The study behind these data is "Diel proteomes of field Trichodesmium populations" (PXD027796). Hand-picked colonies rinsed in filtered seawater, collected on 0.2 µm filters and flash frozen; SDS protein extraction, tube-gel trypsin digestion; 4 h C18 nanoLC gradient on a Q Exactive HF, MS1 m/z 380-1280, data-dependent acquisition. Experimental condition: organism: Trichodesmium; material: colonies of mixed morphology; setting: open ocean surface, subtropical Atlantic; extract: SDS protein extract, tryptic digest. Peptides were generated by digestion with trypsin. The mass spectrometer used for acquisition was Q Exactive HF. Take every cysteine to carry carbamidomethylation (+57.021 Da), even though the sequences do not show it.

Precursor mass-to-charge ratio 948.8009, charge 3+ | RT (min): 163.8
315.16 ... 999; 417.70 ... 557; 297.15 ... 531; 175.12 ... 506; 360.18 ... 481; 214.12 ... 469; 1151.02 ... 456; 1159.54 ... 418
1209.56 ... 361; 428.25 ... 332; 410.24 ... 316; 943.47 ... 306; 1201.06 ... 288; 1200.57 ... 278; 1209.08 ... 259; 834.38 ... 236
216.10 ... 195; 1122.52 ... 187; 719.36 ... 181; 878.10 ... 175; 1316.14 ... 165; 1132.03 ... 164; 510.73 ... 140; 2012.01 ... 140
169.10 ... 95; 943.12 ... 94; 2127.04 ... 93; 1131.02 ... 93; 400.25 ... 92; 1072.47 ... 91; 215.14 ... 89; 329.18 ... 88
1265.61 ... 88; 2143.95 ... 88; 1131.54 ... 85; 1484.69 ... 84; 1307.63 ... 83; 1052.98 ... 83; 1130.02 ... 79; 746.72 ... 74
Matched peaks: 175.12: y1; 214.12: b2; 215.14: int(TL); 216.10: int(NT); 297.15: b3-H2O; 315.16: b3; 329.18: int(NTL); 360.18: y5++; 400.25: a4; 410.24: b4-H2O; 417.70: y6++; 428.25: b4; 510.73: y8++; 719.36: y5; 834.38: y6; 943.12: precursor-NH3+++; 1122.52: y20-NH3++; 1151.02: y21-NH3++; 1159.54: y21++; 1209.08: y22++; 1265.61: y23++; 1307.63: y24-NH3++; 1316.14: y24++
Candidates:
* VNTLVGSALEAVRGEQAEADDEQMRR (90%)
Mods: none
Formula: C115H194N38O44S
Cleavages seen: 8 of 25
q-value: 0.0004
Measured neutral mass: 2843.381 Da
Order not fixed by the main ion series: V1-N2, G6-E18, A19-D20, E22-R25